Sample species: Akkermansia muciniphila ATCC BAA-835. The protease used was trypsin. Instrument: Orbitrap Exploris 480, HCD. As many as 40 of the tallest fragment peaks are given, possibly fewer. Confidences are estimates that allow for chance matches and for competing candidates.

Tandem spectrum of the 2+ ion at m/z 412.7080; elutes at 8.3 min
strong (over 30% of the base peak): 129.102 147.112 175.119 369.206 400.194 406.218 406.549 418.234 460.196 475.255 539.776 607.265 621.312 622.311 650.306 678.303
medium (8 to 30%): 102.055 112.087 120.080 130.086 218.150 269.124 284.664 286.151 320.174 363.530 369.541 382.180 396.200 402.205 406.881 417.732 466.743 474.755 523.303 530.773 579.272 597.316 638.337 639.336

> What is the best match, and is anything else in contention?
RCAEFAK (very likely)

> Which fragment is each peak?
- 102.055: imm(E)
- 112.087: imm(R-NH3)
- 120.080: imm(F)
- 129.102: y1-H2O
- 130.086: y1-NH3
- 147.112: y1
- 218.150: y2
- 460.196: b4
- 579.272: a5
- 607.265: b5
- 650.306: a6
- 678.303: b6

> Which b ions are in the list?
b4, b5 and b6.

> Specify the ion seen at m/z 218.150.
m/z 218.150, ion y2, the last 2 residues (AK), charge 1+.

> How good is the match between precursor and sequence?
Against the calculated m/z of 412.7078, the error is +0.5 ppm.

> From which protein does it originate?
Isoleucine--tRNA ligase (ileS, B2UM84), residues 127 to 133.